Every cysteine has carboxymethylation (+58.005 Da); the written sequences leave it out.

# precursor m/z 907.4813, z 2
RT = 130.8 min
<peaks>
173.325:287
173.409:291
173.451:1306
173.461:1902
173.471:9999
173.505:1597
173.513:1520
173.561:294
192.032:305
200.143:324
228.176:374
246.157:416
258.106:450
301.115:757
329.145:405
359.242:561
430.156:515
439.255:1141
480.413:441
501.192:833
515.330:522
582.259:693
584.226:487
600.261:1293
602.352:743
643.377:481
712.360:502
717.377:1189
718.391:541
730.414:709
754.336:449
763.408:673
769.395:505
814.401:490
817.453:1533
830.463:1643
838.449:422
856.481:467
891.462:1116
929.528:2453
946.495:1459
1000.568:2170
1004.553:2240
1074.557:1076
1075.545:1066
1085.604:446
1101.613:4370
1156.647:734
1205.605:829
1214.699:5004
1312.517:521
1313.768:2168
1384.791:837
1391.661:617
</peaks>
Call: GDQEAVITAVLDNLEVK
Posterior probability: 99%
Alternative assignments: none
Calculated monoisotopic mass: 1812.9469 Da
Error: +0.6 ppm
Matched intensity: 40%
Cleavages seen: 10 of 16
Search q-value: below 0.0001
Measured neutral mass: 1812.948 Da
Order not fixed by the main ion series: G1-Q3, N13-K17
Fragment ions:
1214.699: y11
1101.613: y10
929.528: y8
1000.568: y9
1313.768: y12
830.463: y7
600.261: b6
717.377: y6
1384.791: y13
501.192: b5
301.115: b3
602.352: y5
582.259: b6-H2O
430.156: b4
814.401: b8
329.145: internal QEA
Likely also present: DAVHVLQQLPLLDAMQESSQGVLAR, 3+, precursor 906.81. Ions: y2 246.157, y3 359.242, y5 515.330, b7 763.408, y8 817.453, b8 891.462, y9 946.495, b9 1004.553, y10 1074.557, y13 1391.661

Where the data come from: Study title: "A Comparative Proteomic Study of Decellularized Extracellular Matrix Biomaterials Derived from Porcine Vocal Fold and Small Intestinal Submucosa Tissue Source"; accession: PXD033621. Biological source: Sus scrofa. Conditions of this sample: material: vocal fold; treatment: decellularized. Protease: trypsin. The experiment used Orbitrap Fusion as its mass spectrometer.